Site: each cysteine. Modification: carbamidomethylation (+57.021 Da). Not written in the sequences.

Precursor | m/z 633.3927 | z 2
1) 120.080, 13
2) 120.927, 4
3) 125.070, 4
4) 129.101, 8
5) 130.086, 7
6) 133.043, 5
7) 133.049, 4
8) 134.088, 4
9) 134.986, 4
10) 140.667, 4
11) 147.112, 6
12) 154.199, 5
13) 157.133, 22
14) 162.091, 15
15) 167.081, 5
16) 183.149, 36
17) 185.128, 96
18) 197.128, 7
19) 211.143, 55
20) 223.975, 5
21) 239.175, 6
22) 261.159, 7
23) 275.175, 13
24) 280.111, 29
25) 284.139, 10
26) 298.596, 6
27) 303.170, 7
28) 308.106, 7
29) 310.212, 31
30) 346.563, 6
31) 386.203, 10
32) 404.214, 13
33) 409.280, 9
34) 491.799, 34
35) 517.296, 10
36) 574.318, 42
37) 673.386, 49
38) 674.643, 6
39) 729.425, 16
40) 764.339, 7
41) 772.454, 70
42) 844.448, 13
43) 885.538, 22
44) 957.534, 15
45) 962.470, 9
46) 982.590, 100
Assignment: IAVPLVVGLQEK 99%
PTMs: none
Theoretical neutral mass: 1264.7755 Da
Precursor error: -3.7 ppm
Backbone bonds with an ion: 9 of 11
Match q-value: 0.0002
Protein match: Candidate beta-glycosidase Glycoside hydrolase family 3 (Fjoh_0775, A5FLV3)
Protein positions: 180-191
Observed mass: 1264.771 Da
Fragment assignments:
129.101  y1-H2O
130.086  y1-NH3
147.112  y1
157.133  a2
183.149  internal-PL-CO
185.128  b2
197.128  internal-VP
211.143  internal-PL
310.212  internal-VPL
386.203  y3-H2O
404.214  y3
409.280  internal-VPLV
491.799  y9++
517.296  y4
574.318  y5
673.386  y6
772.454  y7
885.538  y8
982.590  y9

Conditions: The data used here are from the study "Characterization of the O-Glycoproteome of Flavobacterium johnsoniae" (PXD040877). Sample: Flavobacterium johnsoniae UW101. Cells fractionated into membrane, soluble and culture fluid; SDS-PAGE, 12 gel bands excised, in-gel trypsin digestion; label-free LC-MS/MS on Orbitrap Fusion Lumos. Recorded for this sample: strain: UW101; extract: SDS-PAGE gel bands, trypsin digest. Proteolysis: trypsin. Spectra were acquired on Orbitrap Fusion Lumos.